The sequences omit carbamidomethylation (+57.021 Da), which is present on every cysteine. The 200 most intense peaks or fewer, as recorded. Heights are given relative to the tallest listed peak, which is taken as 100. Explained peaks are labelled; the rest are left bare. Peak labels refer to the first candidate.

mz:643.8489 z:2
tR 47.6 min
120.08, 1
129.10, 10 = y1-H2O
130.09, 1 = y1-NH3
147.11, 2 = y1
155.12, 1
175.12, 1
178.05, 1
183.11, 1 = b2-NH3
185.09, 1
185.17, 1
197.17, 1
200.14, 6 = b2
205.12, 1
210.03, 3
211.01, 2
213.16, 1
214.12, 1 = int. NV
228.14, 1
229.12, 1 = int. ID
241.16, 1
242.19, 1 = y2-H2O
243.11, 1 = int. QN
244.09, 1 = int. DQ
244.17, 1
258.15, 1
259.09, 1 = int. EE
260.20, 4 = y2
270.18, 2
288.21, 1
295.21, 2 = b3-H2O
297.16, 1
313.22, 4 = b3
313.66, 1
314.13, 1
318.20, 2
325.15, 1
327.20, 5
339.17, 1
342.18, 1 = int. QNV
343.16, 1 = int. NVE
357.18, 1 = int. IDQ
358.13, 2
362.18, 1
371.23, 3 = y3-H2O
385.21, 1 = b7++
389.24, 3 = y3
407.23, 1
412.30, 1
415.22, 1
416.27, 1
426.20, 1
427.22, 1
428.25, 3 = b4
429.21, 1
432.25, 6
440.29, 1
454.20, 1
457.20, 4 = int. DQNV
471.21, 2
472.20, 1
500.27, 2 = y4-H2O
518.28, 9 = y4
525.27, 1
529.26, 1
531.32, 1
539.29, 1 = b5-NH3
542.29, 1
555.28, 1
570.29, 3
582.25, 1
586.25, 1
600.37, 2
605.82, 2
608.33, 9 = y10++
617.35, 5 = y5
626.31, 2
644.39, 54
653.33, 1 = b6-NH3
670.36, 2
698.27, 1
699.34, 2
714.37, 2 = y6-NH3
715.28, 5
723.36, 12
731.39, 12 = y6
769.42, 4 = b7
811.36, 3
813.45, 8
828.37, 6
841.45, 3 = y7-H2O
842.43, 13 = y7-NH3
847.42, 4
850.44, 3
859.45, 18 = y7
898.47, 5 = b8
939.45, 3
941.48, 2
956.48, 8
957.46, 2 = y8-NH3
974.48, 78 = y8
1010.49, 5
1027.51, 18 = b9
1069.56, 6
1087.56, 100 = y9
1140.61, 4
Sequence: AKIDQNVEELK (99%)
PTMs: none | Elemental formula: C55H95N15O20 | Monoisotopic mass: 1285.6878 Da | Intensity explained: 64% | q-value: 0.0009 | From protein: Apolipoprotein A-IV (APOA4, P06727) | Location: 188-198 | Protein's organism: Homo sapiens | Observed mass: 1285.683 Da | Stretches of unproven order: none

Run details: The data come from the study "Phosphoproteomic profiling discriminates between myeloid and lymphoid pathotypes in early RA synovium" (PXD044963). The sample analysed here came from Homo sapiens. Frozen synovial tissue homogenised in 8 M urea with phosphatase inhibitors; 25 µg protein reduced, alkylated, trypsin digested; TiO2 phosphopeptide enrichment for phospho fraction; nanoLC (120 min gradient) on Q Exactive Plus, DDA top15, label-free. Recorded for this sample: material: synovial tissue biopsy; clinical group: rheumatoid arthritis, myeloid pathotype; treatment: none (treatment-naive); extract: total proteome. The protease here was trypsin.